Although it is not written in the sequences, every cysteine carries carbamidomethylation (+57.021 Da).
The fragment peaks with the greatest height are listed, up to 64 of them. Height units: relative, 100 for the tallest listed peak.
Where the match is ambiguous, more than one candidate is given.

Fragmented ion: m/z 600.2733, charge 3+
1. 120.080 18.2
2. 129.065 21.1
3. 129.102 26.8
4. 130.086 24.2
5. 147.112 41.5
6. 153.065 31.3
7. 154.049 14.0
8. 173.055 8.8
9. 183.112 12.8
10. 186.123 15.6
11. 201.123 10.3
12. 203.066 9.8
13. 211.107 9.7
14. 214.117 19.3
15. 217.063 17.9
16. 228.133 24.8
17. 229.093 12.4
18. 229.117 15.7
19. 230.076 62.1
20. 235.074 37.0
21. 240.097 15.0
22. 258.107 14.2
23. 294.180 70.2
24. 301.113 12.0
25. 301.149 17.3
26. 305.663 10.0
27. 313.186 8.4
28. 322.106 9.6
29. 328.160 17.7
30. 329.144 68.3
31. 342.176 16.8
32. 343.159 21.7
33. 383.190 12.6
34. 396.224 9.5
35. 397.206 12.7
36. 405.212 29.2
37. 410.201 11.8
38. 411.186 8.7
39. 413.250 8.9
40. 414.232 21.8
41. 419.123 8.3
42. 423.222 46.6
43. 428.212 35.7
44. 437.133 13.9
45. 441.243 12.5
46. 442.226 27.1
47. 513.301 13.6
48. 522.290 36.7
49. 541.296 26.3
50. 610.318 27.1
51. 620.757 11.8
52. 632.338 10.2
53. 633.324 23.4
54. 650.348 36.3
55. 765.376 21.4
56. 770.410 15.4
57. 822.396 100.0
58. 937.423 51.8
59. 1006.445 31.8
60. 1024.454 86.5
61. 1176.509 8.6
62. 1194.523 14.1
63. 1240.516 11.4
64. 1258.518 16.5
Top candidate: INN[+0.9840]VVSM[+15.9949]SDGDQVEFK 0.70; or IN[+0.9840]NVVSM[+15.9949]SDGDQVEFK 0.25
The peaks do not settle the modification site.
From protein: Uncharacterized protein (NVIE_016740, A0A060HS03)
Location: 558-573
Observed mass: 1797.798 Da
Ions assigned for the first candidate:
1. 120.080 18.2 [imm F]
2. 129.065 21.1 [?]
3. 129.102 26.8 [y1-18]
4. 130.086 24.2 [y1-17]
5. 147.112 41.5 [y1]
6. 153.065 31.3 [?]
7. 154.049 14.0 [?]
8. 173.055 8.8 [internal DG]
9. 183.112 12.8 [?]
10. 186.123 15.6 [?]
11. 201.123 10.3 [internal VE-28]
12. 203.066 9.8 [internal SD]
13. 211.107 9.7 [b2-17]
14. 214.117 19.3 [?]
15. 217.063 17.9 [internal SM[+15.9949]-18]
16. 228.133 24.8 [b2]
17. 229.093 12.4 [?]
18. 229.117 15.7 [internal VE]
19. 230.076 62.1 [internal NN[+0.9840]]
20. 235.074 37.0 [internal SM[+15.9949]]
21. 240.097 15.0 [?]
22. 258.107 14.2 [?]
23. 294.180 70.2 [y2]
24. 301.113 12.0 [internal GDQ]
25. 301.149 17.3 [?]
26. 305.663 10.0 [?]
27. 313.186 8.4 [?]
28. 322.106 9.6 [internal SM[+15.9949]S]
29. 328.160 17.7 [?]
30. 329.144 68.3 [internal NN[+0.9840]V]
31. 342.176 16.8 [?]
32. 343.159 21.7 [b3]
33. 383.190 12.6 [y6^2]
34. 396.224 9.5 [?]
35. 397.206 12.7 [?]
36. 405.212 29.2 [y3-18]
37. 410.201 11.8 [?]
38. 411.186 8.7 [?]
39. 413.250 8.9 [?]
40. 414.232 21.8 [a4]
41. 419.123 8.3 [?]
42. 423.222 46.6 [y3]
43. 428.212 35.7 [internal NN[+0.9840]VV]
44. 437.133 13.9 [internal SM[+15.9949]SD]
45. 441.243 12.5 [?]
46. 442.226 27.1 [b4]
47. 513.301 13.6 [a5]
48. 522.290 36.7 [y4]
49. 541.296 26.3 [b5]
50. 610.318 27.1 [b6-18]
51. 620.757 11.8 [y11-18^2]
52. 632.338 10.2 [y5-18]
53. 633.324 23.4 [y5-17]
54. 650.348 36.3 [y5]
55. 765.376 21.4 [y6]
56. 770.410 15.4 [?]
57. 822.396 100.0 [y7]
58. 937.423 51.8 [y8]
59. 1006.445 31.8 [y9-18]
60. 1024.454 86.5 [y9]
61. 1176.509 8.6 [?]
62. 1194.523 14.1 [y11-64]
63. 1240.516 11.4 [y11-18]
64. 1258.518 16.5 [y11]

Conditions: Species: Nitrososphaera viennensis EN76. Conditions of this sample: strain: EN76; material: membrane protein complex (ammonia monooxygenase band); treatment: DSSO cross-linking; medium: freshwater medium with ammonium chloride and pyruvate, continuous culture; extract: DDM membrane extract, BN-PAGE band 7. Cleaved with trypsin. Instrument: Q Exactive HF (fragmentation by HCD).